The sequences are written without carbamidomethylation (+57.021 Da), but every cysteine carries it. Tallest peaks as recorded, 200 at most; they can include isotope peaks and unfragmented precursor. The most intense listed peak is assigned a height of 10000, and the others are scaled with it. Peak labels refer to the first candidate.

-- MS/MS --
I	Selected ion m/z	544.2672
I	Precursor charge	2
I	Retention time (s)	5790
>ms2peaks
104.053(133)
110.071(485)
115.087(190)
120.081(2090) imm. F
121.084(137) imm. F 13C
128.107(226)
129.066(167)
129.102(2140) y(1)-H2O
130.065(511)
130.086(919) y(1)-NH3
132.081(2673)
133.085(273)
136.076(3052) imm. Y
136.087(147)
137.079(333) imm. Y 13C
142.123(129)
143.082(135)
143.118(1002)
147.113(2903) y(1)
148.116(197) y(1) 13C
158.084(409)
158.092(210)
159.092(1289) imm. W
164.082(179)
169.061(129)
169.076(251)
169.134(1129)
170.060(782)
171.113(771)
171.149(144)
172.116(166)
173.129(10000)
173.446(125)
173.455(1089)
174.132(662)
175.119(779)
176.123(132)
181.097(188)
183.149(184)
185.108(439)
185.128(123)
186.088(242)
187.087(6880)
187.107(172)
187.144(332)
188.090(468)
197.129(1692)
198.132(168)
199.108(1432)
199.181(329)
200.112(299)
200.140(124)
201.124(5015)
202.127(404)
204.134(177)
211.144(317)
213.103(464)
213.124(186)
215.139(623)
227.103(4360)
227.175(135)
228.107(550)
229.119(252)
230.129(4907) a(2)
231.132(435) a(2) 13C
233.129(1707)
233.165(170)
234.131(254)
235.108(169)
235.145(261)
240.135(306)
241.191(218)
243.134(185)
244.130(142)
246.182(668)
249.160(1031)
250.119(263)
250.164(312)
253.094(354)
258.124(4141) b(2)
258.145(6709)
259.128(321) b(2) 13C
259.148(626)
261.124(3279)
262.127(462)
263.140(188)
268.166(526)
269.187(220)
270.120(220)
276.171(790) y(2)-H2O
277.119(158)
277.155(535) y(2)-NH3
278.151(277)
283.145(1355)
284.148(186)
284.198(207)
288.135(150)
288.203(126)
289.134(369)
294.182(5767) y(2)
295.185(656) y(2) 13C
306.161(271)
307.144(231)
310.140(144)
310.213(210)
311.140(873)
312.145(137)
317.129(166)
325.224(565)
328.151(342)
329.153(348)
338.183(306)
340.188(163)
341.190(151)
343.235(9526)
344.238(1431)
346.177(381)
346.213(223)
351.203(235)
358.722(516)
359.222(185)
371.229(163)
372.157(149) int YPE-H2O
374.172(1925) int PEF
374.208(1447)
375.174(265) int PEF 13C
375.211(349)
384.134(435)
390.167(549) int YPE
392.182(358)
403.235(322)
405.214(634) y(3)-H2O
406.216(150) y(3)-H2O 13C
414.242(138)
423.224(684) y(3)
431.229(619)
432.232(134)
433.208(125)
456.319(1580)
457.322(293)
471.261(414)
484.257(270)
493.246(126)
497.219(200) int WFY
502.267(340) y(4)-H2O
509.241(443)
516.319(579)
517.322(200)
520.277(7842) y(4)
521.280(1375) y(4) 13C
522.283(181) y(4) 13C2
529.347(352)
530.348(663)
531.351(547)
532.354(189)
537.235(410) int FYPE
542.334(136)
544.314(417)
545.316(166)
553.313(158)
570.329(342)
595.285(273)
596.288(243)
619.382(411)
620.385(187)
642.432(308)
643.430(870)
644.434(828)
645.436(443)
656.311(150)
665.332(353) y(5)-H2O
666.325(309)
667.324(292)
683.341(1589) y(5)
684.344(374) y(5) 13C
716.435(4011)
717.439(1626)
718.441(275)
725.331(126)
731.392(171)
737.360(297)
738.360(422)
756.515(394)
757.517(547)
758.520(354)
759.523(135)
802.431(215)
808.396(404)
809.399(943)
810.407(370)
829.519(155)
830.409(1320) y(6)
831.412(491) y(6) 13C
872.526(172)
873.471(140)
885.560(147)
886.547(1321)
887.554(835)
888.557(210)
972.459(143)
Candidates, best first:
- AWFYPEFK (confident, 99%)
Modified residues: none | Theoretical neutral mass: 1086.5175 Da | Protein's organism: Fusobacterium nucleatum

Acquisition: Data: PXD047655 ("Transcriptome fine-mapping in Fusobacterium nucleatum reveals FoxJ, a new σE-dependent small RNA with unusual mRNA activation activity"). Species of origin: Fusobacterium nucleatum subsp. nucleatum ATCC 23726. Sample conditions: strain: ATCC 23726; material: cells; genome: NZ_CP028109.1. Protease used: trypsin. The instrument in this experiment was Orbitrap Fusion; ions were fragmented by HCD.